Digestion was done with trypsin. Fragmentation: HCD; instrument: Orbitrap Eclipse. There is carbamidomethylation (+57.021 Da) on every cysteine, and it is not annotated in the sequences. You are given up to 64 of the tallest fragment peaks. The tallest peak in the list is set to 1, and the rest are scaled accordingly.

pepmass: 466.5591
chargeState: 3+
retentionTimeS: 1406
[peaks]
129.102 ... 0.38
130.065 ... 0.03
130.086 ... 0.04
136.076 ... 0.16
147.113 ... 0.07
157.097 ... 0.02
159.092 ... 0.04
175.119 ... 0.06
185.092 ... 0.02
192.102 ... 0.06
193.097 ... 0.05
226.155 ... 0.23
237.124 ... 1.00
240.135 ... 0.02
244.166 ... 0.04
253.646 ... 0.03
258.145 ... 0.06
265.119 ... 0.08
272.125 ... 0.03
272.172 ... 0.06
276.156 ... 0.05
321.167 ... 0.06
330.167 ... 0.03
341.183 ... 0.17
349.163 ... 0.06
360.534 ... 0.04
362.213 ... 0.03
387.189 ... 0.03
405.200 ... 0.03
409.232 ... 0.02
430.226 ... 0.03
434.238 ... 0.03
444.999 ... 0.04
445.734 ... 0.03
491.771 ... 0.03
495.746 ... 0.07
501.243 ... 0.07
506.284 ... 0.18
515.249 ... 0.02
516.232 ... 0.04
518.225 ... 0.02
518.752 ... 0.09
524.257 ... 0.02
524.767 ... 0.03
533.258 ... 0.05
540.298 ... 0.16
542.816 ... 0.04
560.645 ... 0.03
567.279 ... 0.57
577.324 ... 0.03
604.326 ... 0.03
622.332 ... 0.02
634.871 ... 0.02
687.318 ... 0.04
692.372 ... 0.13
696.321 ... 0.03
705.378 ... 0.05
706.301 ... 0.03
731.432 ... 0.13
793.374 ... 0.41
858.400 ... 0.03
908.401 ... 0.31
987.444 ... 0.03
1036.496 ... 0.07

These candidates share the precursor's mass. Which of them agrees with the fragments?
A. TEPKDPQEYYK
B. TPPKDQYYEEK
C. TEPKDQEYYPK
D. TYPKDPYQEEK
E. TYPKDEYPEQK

Answer: D

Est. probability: 99%
Peaks accounted for: 147.113 = y1, 276.156 = y2, 405.200 = y3, 533.258 = y4, 696.321 = y5, 793.374 = y6, 908.401 = y7, 1036.496 = y8, 518.752 = y8++, 567.279 = y9++, 265.119 = b2, 129.102 = y1-H2O, 130.086 = y1-NH3, 258.145 = y2-H2O, 387.189 = y3-H2O, 515.249 = y4-H2O, 516.232 = y4-NH3, 237.124 = a2, 226.155 = int. PK, 341.183 = int. PKD, 518.225 = int. PYQE, 136.076 = Y immonium
Probable second peptide in the scan: SRQEWESAGQQAPHPR [z=4] - 175.119 = y1, 272.172 = y2, 409.232 = y3, 501.243 = b4, 506.284 = y4, 577.324 = y5, 687.318 = b5, 705.378 = y6